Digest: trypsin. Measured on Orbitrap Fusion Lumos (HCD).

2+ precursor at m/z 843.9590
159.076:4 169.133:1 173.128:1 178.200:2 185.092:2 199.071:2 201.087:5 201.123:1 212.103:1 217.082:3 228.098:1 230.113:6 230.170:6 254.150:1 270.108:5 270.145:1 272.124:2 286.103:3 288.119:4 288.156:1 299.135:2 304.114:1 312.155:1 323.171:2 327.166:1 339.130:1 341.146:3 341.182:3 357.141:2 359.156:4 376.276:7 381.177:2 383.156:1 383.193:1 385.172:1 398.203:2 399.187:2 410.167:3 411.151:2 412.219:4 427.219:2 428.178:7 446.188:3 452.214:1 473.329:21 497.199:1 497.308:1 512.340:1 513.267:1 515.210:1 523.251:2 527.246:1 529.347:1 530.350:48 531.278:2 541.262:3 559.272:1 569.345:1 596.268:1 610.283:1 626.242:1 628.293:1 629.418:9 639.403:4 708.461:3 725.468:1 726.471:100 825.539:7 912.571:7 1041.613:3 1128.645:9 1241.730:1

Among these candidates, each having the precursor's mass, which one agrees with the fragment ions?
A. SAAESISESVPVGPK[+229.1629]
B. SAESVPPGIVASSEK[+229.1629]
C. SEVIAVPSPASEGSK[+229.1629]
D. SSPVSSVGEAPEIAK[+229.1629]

Choice A, SAAESISESVPVGPK[+229.1629]. Matched b and y ion counts: 15 for A, 3 for B, 2 for C and 2 for D.

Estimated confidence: firm
What each peak is:
159.076,b(2)
173.128,int SI-CO
199.071,int ES-H2O
201.087,int AE
201.123,int SI
212.103,b(3)-H2O
217.082,int ES
230.113,b(3)
230.170,tag ion
254.150,int PVG
270.108,int AES-H2O
270.145,int SIS-H2O
272.124,int AAE
286.103,int SES-H2O
288.119,int AES
288.156,int SIS
304.114,int SES
341.146,b(4)-H2O
359.156,b(4)
376.276,y(1)
428.178,b(5)-H2O
446.188,b(5)
473.329,y(2)
512.340,y(3)-H2O
530.350,y(3)
531.278,a(6)
541.262,b(6)-H2O
559.272,b(6)
628.293,b(7)-H2O
629.418,y(4)
726.471,y(5)
825.539,y(6)
912.571,y(7)
1041.613,y(8)
1128.645,y(9)
1241.730,y(10)